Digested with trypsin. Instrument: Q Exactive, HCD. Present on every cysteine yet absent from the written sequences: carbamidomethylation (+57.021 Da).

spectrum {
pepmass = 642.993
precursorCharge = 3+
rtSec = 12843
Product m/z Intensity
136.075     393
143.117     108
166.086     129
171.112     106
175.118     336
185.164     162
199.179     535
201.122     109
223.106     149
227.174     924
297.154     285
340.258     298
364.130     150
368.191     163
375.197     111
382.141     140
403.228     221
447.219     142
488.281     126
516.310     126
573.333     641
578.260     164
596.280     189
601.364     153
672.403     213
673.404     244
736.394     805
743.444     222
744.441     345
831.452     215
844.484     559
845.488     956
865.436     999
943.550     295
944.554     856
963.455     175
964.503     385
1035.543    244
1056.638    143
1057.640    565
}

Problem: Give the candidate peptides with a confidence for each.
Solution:
- MSYLTPAQAVEYGLIDR - 0.99

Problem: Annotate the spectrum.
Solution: y1 = 175.118, y3 = 403.228, y4 = 516.310, y5 = 573.333, y6 = 736.394, y7 = 865.436, y8 = 964.503, y9 = 1035.543, b3 = 382.141, b9 = 963.455, b3-H2O = 364.130, b5-H2O = 578.260, int. PAQ = 297.154, int. PAQA = 368.191, immonium Y = 136.075
Probable co-eluting peptide: LLIVTAALLAER/2 at m/z 641.91, with b2 = 227.174, b3 = 340.258, y3 = 375.197, y4 = 488.281, y5 = 601.364, y6 = 672.403, y8 = 844.484, y9 = 943.550, y10 = 1056.638